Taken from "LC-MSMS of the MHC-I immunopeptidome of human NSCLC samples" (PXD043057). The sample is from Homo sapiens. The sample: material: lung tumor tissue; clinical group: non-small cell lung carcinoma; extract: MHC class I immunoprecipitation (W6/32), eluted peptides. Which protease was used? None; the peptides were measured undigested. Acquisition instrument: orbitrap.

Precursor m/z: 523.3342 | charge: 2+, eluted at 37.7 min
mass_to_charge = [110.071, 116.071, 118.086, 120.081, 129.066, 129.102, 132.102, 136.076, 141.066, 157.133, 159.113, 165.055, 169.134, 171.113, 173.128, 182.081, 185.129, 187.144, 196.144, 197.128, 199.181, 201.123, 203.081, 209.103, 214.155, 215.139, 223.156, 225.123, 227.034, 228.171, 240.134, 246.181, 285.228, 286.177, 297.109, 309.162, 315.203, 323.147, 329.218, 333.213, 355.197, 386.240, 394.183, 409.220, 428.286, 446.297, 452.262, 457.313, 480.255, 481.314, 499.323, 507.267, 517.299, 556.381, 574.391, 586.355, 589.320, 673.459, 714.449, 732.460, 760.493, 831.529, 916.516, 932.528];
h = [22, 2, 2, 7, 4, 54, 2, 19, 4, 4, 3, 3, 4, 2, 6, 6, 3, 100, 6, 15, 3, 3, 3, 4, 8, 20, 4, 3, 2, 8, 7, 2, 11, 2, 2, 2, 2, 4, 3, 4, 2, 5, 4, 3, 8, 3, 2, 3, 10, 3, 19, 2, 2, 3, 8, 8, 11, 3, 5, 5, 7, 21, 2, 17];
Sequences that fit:
1. TLASVKISKV - 99%
Modified residues: none
Formula: C47H88N12O14
Calculated monoisotopic mass: 1044.6543 Da
Share of listed intensity explained: 42%
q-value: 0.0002
Organism: Homo sapiens
Residues whose order the peaks leave open: T1-L2
Fragment annotation:
- 118.086: y1
- 246.181: y2
- 333.213: y3
- 446.297: y4
- 574.391: y5
- 673.459: y6
- 760.493: y7
- 831.529: y8
- 215.139: b2
- 286.177: b3
- 228.171: y2-H2O
- 315.203: y3-H2O
- 428.286: y4-H2O
- 556.381: y5-H2O
- 197.128: b2-H2O
- 355.197: b4-H2O
- 187.144: a2
- 329.218: int KIS
- 386.240: int ASVK
- 457.313: int KISK